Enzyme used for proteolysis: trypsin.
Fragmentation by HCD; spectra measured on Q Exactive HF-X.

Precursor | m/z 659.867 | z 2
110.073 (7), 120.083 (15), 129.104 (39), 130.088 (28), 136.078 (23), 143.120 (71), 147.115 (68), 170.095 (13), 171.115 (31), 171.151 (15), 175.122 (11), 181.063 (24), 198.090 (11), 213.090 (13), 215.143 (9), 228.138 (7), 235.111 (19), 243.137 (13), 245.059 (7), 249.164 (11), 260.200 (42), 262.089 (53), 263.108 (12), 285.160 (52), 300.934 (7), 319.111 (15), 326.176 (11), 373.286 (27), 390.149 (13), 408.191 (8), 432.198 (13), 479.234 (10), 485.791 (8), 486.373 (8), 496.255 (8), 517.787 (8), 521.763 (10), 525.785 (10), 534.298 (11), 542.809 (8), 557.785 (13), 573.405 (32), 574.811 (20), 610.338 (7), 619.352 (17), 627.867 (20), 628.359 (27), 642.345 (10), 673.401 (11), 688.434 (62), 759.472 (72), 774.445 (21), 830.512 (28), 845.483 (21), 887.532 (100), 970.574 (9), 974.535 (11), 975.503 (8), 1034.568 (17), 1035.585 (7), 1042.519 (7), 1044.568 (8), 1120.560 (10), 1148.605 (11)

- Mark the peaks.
  147.115 [y1], 260.200 [y2], 373.286 [y3], 486.373 [y4], 573.405 [y5], 688.434 [y6], 759.472 [y7], 830.512 [y8], 887.532 [y9], 1034.568 [y10], 517.787 [y10 2+], 1148.605 [y11], 574.811 [y11 2+], 171.115 [b2], 285.160 [b3], 432.198 [b4], 129.104 [y1-H2O], 130.088 [y1-NH3], 970.574 [y10-CH4SO], 485.791 [y10-CH4SO 2+], 542.809 [y11-CH4SO 2+], 496.255 [b6-CH4SO], 143.120 [a2], 627.867 [p-CH4SO 2+], 228.138 [int IN], 262.089 [int NM(ox)], 319.111 [int NM(ox)G], 390.149 [int NM(ox)GA]

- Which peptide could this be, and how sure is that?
  GINM(ox)GAAN(deam)SILIK (99%)